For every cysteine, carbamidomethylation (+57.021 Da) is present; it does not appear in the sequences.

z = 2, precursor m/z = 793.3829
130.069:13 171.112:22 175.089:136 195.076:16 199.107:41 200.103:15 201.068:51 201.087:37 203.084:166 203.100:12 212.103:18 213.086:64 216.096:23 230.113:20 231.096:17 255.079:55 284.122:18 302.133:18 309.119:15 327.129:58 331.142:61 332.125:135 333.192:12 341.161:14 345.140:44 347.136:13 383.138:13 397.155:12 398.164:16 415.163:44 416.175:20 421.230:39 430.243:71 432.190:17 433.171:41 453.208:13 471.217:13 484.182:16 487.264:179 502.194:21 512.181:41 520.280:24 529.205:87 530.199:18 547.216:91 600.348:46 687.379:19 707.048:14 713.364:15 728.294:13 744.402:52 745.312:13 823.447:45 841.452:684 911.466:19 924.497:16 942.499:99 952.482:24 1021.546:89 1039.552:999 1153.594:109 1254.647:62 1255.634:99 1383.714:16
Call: MAQ[+0.9840]TNPTPGSLGPWK
Match confidence: 0.99
Next best: nothing close
Modified residues: deamidation on Q3; Theoretical neutral mass: 1584.7606 Da; Mass error: -5.9 ppm; Share of listed intensity explained: 85%; Observed mass: 1584.751 Da; Residues whose order the peaks leave open: M1-A2, W14-K15
Fragment ions: {"171.112": "LG internal", "175.089": "a2", "199.107": "PT internal", "201.087": "AQ[+0.9840] internal", "203.084": "b2", "203.100": "Q[+0.9840]T-CO internal", "212.103": "NP internal", "213.086": "Q[+0.9840]T-H2O internal", "216.096": "TN internal", "231.096": "Q[+0.9840]T internal", "284.122": "AQ[+0.9840]T-H2O internal", "302.133": "AQ[+0.9840]T internal", "327.129": "Q[+0.9840]TN-H2O internal", "332.125": "b3", "333.192": "y2", "341.161": "GPW internal", "345.140": "Q[+0.9840]TN internal", "415.163": "b4-H2O", "416.175": "AQ[+0.9840]TN internal", "421.230": "y8++", "430.243": "y3", "433.171": "b4", "487.264": "y4", "520.280": "y10++", "529.205": "b5-H2O", "547.216": "b5", "600.348": "y5", "687.379": "y6", "728.294": "b7-NH3", "744.402": "y7", "745.312": "b7", "823.447": "y8-H2O", "841.452": "y8", "924.497": "y9-H2O", "942.499": "y9", "1021.546": "y10-H2O", "1039.552": "y10", "1153.594": "y11", "1254.647": "y12"}

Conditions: Sample source (organism): Homo sapiens. Cleaved with trypsin. Fragmentation used: HCD.